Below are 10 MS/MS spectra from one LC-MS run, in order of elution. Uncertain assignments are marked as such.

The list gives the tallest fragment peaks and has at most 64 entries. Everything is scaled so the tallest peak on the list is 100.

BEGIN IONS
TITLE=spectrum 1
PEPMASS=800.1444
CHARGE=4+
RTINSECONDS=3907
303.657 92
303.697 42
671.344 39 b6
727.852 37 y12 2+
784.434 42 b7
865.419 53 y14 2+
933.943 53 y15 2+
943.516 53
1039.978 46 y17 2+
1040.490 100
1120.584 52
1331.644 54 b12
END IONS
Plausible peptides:
* GTVRQEIFSTPDHQFEYSVSMTTRPQR | possible, 60%
* something unlisted | possible, 40%
Measured neutral mass: 3196.548 Da

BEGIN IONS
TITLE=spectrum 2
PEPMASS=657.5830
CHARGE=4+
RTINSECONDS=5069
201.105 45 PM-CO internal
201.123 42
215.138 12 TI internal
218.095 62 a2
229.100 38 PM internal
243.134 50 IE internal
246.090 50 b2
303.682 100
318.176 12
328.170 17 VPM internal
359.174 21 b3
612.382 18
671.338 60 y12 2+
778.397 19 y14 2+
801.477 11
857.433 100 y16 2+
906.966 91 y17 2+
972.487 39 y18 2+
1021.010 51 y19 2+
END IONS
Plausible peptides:
* NMIEVPMVGTTIPHEVRSEFGGAR | probable, 90%
Molecular formula: C113H183N33O35S2
Bonds covered: 8 of 23
Measured neutral mass: 2626.303 Da

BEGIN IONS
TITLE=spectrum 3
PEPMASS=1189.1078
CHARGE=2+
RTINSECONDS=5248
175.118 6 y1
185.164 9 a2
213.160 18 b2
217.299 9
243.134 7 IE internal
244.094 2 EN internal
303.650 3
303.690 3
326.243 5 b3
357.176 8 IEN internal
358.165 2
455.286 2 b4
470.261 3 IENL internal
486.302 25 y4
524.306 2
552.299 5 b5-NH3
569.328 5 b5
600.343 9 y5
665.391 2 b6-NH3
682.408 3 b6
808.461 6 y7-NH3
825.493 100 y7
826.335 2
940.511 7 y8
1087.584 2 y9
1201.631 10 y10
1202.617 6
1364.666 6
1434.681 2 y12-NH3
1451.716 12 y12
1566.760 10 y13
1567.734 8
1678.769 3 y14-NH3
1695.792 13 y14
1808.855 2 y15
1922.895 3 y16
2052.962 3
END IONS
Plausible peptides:
* LVIENLEDSYNFDPKNPTLR | confident, 99%
Molecular formula: C106H165N27O35
Bonds covered: 14 of 19
Measured neutral mass: 2376.201 Da

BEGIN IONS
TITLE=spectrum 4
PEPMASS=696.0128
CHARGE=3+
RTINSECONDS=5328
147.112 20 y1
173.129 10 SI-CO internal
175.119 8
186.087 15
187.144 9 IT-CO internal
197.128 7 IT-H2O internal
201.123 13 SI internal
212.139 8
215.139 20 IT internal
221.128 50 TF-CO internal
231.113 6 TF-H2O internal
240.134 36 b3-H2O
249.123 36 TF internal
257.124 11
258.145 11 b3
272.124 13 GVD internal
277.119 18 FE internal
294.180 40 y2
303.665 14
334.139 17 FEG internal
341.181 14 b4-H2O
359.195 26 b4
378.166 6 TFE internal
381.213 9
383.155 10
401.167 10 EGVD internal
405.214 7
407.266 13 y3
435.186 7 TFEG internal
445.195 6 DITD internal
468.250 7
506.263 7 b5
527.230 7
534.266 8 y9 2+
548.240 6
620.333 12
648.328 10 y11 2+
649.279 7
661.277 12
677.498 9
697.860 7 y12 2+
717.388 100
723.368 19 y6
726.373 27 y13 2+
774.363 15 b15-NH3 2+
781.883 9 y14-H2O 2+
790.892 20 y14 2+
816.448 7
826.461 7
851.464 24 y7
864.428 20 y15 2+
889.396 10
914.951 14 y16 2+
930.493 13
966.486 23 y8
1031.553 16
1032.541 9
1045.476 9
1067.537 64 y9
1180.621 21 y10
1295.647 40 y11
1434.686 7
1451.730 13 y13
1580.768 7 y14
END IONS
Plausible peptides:
* GSITFEGVDITDKSNDIFK | confident, 99%
Molecular formula: C92H144N22O33
Bonds covered: 14 of 18
Measured neutral mass: 2085.017 Da
Another precursor seems to contribute: ANAMGVPSLTITNVPGSTLSR [z=3] - 175.119 y1 | 186.087 b2 | 257.124 b3 | 620.333 y6 | 717.388 y7 | 1031.553 y10

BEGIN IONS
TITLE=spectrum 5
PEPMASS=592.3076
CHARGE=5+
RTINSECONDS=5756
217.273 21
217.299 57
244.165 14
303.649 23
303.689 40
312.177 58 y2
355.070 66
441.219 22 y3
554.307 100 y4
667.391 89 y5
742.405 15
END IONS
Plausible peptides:
* SGQDTIDLIDHLHQTAETTTIIIEHR | possible, 60%
* something unlisted | possible, 40%
Measured neutral mass: 2956.502 Da

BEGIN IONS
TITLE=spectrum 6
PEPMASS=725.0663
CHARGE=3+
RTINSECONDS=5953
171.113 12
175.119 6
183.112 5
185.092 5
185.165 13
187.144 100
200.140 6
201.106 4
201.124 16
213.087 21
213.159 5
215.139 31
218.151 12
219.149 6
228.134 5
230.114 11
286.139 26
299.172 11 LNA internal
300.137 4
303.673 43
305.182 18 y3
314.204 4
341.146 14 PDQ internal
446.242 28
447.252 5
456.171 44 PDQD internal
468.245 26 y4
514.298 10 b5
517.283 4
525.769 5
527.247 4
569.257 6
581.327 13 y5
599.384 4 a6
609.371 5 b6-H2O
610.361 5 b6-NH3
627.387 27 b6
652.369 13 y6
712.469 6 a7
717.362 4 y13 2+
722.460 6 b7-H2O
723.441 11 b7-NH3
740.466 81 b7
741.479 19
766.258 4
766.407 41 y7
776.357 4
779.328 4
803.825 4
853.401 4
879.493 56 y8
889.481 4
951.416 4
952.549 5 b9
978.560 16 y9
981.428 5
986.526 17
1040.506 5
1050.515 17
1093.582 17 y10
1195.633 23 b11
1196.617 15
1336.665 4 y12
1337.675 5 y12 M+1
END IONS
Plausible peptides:
* KGNTLLLPDQDVLNALYGTK | confident, 99%
Molecular formula: C97H161N25O31
Bonds covered: 13 of 19
Measured neutral mass: 2172.177 Da

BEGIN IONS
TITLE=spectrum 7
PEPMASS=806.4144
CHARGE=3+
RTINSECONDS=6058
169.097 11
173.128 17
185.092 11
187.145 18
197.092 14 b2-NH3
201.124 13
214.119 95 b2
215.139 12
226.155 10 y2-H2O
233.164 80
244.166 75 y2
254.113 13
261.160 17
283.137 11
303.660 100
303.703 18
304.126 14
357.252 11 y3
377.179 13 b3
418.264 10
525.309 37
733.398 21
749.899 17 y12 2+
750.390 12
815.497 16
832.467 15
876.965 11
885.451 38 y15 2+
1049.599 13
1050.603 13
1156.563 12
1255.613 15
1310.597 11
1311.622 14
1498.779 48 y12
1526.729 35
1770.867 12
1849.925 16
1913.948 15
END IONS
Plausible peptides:
* VNYASLPSSPYYDLAQKYLPK | probable, 90%
Molecular formula: C114H169N25O33
Bonds covered: 6 of 20
Measured neutral mass: 2416.221 Da

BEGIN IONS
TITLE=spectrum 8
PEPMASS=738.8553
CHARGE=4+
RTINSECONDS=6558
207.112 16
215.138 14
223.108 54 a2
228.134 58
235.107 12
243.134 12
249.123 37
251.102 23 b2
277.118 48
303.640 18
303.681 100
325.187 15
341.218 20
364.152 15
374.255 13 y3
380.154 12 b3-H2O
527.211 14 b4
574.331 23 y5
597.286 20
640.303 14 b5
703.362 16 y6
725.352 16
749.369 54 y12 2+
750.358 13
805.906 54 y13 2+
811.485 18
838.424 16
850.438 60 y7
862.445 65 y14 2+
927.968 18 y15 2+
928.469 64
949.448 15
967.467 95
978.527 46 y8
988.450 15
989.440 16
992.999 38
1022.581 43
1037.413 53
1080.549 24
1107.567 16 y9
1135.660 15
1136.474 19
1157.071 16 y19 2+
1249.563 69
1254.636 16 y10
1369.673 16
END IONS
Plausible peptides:
* YSFEISNQEMLLENFEKFEAEAKR | confident, 99%
Molecular formula: C132H198N32O43S
Bonds covered: 14 of 23
Measured neutral mass: 2951.392 Da

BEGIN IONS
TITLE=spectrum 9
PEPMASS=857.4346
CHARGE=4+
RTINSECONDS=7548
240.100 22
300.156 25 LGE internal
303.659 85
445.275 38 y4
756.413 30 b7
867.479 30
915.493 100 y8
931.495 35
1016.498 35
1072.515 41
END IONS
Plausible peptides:
* QKAVDTLGEEAAAVFDAHLM(+15.99)VLADPEMIGQIK | possible, 50%
* QKAVDTLGEEAAAVFDAHLMVLADPEM(+15.99)IGQIK | unlikely, 10%
* something unlisted | possible, 40%
Localization is not certain.
Measured neutral mass: 3425.709 Da

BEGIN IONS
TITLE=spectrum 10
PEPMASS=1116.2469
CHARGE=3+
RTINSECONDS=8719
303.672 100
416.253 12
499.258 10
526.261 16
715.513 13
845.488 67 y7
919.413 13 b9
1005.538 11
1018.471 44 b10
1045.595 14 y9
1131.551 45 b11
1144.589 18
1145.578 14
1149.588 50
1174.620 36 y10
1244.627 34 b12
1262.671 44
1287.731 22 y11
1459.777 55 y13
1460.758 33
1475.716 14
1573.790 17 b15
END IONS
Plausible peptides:
* RAATTTDSDVIITEVGGTVGDIESLPFLEALR | probable, 90%
Molecular formula: C145H240N38O52
Bonds covered: 10 of 31
Measured neutral mass: 3345.719 Da

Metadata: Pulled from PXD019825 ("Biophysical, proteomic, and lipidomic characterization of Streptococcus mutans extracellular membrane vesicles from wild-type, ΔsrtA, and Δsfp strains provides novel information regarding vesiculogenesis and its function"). Sample: Streptococcus mutans serotype C. Sample conditions: material: cytoplasmic membrane; medium: Terleckyj defined medium; genotype: wild type. The digest was prepared with trypsin. Acquisition instrument: Q Exactive HF.